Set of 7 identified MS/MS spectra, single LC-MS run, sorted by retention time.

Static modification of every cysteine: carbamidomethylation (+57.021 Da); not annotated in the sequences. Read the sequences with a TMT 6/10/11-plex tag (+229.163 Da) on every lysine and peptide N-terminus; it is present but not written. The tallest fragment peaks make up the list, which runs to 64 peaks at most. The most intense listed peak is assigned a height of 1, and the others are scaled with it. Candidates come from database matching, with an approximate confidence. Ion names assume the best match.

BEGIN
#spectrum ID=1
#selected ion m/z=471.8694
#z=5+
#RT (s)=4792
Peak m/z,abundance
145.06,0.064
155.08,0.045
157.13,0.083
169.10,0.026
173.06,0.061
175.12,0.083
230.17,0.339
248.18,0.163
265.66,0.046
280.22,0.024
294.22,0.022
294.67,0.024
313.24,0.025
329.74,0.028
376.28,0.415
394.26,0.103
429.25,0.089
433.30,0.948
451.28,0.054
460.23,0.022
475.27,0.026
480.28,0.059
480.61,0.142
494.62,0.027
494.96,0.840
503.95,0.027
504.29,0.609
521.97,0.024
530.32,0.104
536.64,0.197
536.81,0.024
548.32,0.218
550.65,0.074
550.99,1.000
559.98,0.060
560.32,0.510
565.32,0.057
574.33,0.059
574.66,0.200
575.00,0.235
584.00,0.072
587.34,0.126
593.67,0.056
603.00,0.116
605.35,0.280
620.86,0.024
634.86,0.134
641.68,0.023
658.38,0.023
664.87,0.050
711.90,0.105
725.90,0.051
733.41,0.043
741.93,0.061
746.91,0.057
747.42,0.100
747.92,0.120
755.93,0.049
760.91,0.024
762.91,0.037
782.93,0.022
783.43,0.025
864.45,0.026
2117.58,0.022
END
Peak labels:
- 433.30: y2
- 504.29: b13^3
- 560.32: b15^3
- 376.28: y1
- 230.17: whole tag
- 605.35: y4
- 548.32: y3
- 536.64: b14^3
- 480.61: b12^3
- 634.86: b10-NH3^2
- 587.34: y4-H2O
- 603.00: b17^3
- 711.90: b12-NH3^2
- 530.32: y3-H2O
- 394.26: b3^2
- 747.42: y6
- 429.25: b10^3
- 584.00: b16^3
- 145.06: internal GD-CO
- 173.06: internal GD
- 565.32: b9^2
- 451.28: b5^2
- 755.93: b13^2
- 265.66: y3-H2O^2
- 155.08: internal PG
- 329.74: b2^2
- 169.10: internal AP
- 536.81: b8^2
- 658.38: y5-H2O
- 294.22: b1^2
Top candidate: KAEGGGGGGRPGAPAAGDGK via the M+1 peak, probability 0.99
Bonds covered: 15 of 19; Observed mass: 2354.311 Da (M+1 peak); Order not shown by the fragments: P11-G12

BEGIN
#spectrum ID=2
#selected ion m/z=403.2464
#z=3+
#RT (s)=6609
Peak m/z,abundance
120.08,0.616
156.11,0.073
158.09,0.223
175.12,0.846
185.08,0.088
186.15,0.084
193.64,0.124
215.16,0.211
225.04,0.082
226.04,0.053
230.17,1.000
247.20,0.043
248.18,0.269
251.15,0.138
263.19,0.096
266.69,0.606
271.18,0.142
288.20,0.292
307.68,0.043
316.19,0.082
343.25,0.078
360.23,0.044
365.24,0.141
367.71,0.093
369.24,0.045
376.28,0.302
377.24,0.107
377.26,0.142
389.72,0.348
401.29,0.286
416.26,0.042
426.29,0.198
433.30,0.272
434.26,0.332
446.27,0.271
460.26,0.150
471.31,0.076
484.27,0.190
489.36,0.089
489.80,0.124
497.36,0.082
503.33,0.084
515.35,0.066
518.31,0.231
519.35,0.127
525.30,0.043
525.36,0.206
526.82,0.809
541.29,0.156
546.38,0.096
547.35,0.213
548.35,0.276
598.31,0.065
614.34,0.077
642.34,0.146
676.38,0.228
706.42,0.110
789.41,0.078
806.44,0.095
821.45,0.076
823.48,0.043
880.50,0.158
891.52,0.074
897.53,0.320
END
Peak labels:
- 230.17: whole tag
- 175.12: y1
- 120.08: F immonium
- 288.20: y2
- 401.29: y3
- 548.35: y4
- 158.09: y1-NH3
- 484.27: b2-NH3
- 541.29: b3-NH3
- 460.26: b6^2
- 642.34: b4-NH3
- 271.18: y2-NH3
- 251.15: b2^2
- 193.64: b1^2
- 706.42: y6
- 806.44: b5
- 789.41: b5-NH3
- 821.45: y7
Top candidate: RDGTFLIR via the M+1 peak, probability 0.99
Bonds covered: 6 of 7; Observed mass: 1206.717 Da (M+1 peak); Order not shown by the fragments: G3-T4

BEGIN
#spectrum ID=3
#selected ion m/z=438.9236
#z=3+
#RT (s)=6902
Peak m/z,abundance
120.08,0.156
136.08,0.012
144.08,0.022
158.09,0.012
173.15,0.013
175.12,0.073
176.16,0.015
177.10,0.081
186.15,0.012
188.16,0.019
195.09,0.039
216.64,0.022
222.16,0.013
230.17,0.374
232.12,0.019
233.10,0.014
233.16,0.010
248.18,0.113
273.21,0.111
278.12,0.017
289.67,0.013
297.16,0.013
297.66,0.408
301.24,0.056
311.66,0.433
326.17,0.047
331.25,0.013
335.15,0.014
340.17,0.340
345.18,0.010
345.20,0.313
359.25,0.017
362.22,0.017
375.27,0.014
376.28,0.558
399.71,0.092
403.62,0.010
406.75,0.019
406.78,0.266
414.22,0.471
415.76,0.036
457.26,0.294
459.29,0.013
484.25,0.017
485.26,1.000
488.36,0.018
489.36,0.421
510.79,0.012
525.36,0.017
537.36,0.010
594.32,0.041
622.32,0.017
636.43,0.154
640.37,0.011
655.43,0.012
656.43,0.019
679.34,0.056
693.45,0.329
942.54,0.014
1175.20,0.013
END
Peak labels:
- 485.26: b3
- 376.28: y1
- 414.22: b2
- 311.66: b4^2
- 489.36: y2
- 230.17: whole tag
- 340.17: b5^2
- 693.45: y4
- 345.20: b1
- 457.26: a3
- 120.08: F immonium
- 636.43: y3
- 679.34: b5
- 594.32: a4
- 195.09: internal HG
- 415.76: y5^2
- 278.12: internal S[Dehydrated]AH
- 359.25: y1-NH3
- 622.32: b4
- 335.15: internal S[Dehydrated]AHG
Top candidate: DS[Dehydrated]AHGFLK, probability 0.90
Bonds covered: 7 of 7; Observed mass: 1313.749 Da; Order not shown by the fragments: none

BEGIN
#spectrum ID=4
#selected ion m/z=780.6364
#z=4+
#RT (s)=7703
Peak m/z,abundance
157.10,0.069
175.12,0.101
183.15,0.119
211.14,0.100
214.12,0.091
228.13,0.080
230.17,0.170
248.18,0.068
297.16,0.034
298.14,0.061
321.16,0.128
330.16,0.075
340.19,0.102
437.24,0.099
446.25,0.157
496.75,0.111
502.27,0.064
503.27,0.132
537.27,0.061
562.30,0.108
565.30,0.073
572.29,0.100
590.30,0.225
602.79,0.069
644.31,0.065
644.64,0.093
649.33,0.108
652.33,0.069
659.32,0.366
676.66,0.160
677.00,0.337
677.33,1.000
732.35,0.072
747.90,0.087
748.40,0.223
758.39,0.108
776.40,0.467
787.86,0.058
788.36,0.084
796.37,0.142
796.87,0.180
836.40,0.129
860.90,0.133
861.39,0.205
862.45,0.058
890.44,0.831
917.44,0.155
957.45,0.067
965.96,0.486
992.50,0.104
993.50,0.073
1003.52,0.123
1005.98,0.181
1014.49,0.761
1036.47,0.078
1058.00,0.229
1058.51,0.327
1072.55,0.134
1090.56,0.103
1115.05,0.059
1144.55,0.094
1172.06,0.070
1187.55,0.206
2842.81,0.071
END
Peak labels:
- 677.33: b5
- 890.44: b7
- 1014.49: y17^2
- 965.96: y16^2
- 776.40: b6
- 659.32: b5-H2O
- 677.00: y17^3 iso1
- 1058.51: y18^2 iso1
- 1058.00: y18^2
- 590.30: b4
- 748.40: a6
- 1187.55: y10-NH3
- 861.39: y14^2 iso1
- 1005.98: y17-NH3^2
- 796.87: y13^2 iso1
- 230.17: whole tag
- 676.66: y17^3
- 446.25: b2
- 917.44: y15^2
- 796.37: y13^2
- 1072.55: b9-H2O
- 860.90: y14^2
- 503.27: b3
- 836.40: y7
- 1003.52: b8
- 183.15: internal PL-CO
- 496.75: y8^2
- 758.39: b6-H2O
- 562.30: a4
- 649.33: a5
- 992.50: y8
- 1090.56: b9
- 340.19: internal PLE
- 175.12: y1
- 211.14: internal PL
- 572.29: b4-H2O
- 437.24: internal PPLE
- 644.64: y16^3 iso1
- 214.12: internal VN
- 788.36: y13-NH3^2 iso1
- 228.13: internal NL
- 565.30: internal PPLEQ
- 732.35: y12^2
- 652.33: y11^2
- 602.79: y10^2
- 957.45: y16-NH3^2
- 644.31: y16^3
- 862.45: a7
- 787.86: y13-NH3^2
Top candidate: SEGSSVNLSPPLEQCVPDRGQQYQGR via the M+2 peak, probability 0.99
Bonds covered: 18 of 25; Observed mass: 3118.516 Da (M+2 peak); Order not shown by the fragments: S1-E2, P17-D18, G20-G25

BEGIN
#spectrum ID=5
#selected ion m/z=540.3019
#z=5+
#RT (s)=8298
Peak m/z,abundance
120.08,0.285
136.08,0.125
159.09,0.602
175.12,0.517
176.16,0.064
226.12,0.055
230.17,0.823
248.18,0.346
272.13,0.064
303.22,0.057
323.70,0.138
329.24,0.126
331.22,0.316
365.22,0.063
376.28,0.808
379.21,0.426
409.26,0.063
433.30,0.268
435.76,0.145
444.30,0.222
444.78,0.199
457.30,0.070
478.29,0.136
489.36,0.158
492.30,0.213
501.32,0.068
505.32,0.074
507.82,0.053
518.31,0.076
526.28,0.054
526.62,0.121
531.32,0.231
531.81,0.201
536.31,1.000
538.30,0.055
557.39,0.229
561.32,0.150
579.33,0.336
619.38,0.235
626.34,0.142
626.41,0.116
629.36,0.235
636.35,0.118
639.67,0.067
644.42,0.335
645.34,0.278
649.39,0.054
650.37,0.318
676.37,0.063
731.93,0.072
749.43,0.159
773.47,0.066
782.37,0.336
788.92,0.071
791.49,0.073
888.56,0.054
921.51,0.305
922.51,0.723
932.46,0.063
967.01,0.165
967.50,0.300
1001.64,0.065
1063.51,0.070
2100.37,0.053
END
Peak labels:
- 536.31: y2
- 230.17: whole tag
- 376.28: y1
- 379.21: b4^2
- 967.50: b14^2 iso1
- 629.36: b3
- 492.30: b2
- 967.01: b14^2
- 435.76: b5^2
- 329.24: b1
- 136.08: Y immonium
- 526.62: b11^3 iso1
- 788.92: b11^2
- 676.37: b9^2
- 526.28: b11^3
- 649.39: y3
Top candidate: VYHQLMGHRPQLENLLCK via the M+3 peak, probability 0.98
Bonds covered: 11 of 17; Observed mass: 2696.473 Da (M+3 peak); Order not shown by the fragments: M6-R9, P10-Q11, L12-N14

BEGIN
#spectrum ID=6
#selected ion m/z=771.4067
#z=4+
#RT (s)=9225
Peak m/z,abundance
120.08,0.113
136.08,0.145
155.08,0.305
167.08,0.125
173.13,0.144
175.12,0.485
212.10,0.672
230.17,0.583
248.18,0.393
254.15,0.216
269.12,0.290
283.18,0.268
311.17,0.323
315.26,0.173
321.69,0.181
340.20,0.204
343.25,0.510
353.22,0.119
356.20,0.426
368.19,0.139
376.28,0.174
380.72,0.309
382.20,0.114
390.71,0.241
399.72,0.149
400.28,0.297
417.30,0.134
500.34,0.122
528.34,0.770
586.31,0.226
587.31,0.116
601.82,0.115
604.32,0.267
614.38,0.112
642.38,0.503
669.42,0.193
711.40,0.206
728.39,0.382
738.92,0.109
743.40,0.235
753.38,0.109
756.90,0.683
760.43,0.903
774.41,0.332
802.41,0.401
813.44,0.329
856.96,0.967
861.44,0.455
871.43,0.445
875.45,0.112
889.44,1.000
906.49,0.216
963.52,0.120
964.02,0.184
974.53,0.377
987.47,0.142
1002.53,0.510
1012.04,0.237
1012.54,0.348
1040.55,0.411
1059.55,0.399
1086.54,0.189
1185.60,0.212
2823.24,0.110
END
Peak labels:
- 889.44: b6
- 856.96: y16^2
- 760.43: y6
- 528.34: b3
- 756.90: y14^2
- 212.10: internal PN
- 230.17: whole tag
- 343.25: b1
- 1002.53: b7
- 642.38: b4
- 175.12: y1
- 861.44: a6
- 871.43: b6-H2O
- 1040.55: y20^2
- 802.41: b5
- 1059.55: b8
- 728.39: y13^2
- 974.53: a7
- 1012.54: y19^2 iso1
- 774.41: a5
- 813.44: y15^2
- 311.17: internal PNV
- 380.72: y6^2
- 155.08: internal GP
- 400.28: b2
- 269.12: internal GPN
- 1012.04: y19^2
- 743.40: y6-NH3
- 906.49: y17^2
- 254.15: y6^3
- 1185.60: y10-NH3
- 1086.54: y9-NH3
- 964.02: y18^2 iso1
- 315.26: a1
- 987.47: y8-NH3
- 368.19: internal GPNV
- 500.34: a3
- 963.52: y18^2
- 353.22: internal PGVV
- 587.31: y4-NH3
- 601.82: y10^2
- 614.38: a4
- 875.45: y7
Top candidate: IGQNCSIGPNVSLGPGVVVEDGVCIRR via the M+1 peak, probability 0.99
Bonds covered: 18 of 26; Observed mass: 3081.598 Da (M+1 peak); Order not shown by the fragments: P15-V17, V18-E20, G22-R26

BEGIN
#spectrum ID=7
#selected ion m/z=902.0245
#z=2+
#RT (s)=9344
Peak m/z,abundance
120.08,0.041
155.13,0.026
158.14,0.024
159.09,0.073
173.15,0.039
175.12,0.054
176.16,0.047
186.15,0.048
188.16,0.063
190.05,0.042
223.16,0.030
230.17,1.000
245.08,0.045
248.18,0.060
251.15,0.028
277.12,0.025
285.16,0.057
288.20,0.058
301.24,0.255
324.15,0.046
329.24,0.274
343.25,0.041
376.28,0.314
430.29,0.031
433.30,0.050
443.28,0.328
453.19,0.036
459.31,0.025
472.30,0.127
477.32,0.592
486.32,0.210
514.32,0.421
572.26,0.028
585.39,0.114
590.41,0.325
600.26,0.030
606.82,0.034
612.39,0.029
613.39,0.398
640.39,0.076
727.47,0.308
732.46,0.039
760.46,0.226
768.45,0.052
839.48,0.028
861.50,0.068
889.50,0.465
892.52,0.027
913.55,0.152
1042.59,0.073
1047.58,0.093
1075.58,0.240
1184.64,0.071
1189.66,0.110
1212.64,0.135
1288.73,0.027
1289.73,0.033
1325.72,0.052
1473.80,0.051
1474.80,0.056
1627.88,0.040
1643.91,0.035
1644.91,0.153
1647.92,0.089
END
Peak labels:
- 230.17: whole tag
- 477.32: y2
- 889.50: b6
- 514.32: b3
- 613.39: b4
- 443.28: b2
- 590.41: y3
- 376.28: y1
- 727.47: y4
- 329.24: b1
- 301.24: a1
- 1075.58: b7
- 760.46: b5
- 486.32: a3
- 913.55: y5
- 1212.64: b8
- 585.39: a4
- 1189.66: y7
- 1047.58: a7
- 159.09: W immonium
- 1042.59: y6
- 1184.64: a8
- 861.50: a6
- 285.16: internal NAV
- 1474.80: y10 iso1
- 1325.72: b9
- 1473.80: y10
- 324.15: internal WH
- 120.08: F immonium
- 732.46: a5
- 453.19: internal EWH
- 606.82: b8^2
- 1289.73: y8 iso1
- 600.26: internal FEWH
- 223.16: internal HI-CO
- 251.15: internal HI
- 1288.73: y8
- 892.52: precursor-H2O^2
- 277.12: internal FE
- 459.31: y2-H2O
Top candidate: VNAVFEWHITK via the M+1 peak, probability 0.99
Bonds covered: 10 of 10; Observed mass: 1802.034 Da (M+1 peak); Order not shown by the fragments: none

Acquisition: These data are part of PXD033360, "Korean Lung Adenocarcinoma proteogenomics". Organism: Homo sapiens. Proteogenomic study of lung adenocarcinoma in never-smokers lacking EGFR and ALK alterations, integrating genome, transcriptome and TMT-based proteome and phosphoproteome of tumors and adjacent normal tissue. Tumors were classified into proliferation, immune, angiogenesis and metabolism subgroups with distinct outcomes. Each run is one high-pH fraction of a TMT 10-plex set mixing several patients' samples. The sample: material: lung tissue; clinical group: never-smoker lung adenocarcinoma without EGFR or ALK alteration; extract: tryptic peptides, high-pH reversed-phase fraction, global proteome; fraction: 22. Proteins were cut into peptides with trypsin. Fragmentation was carried out by HCD, with Q Exactive as the instrument.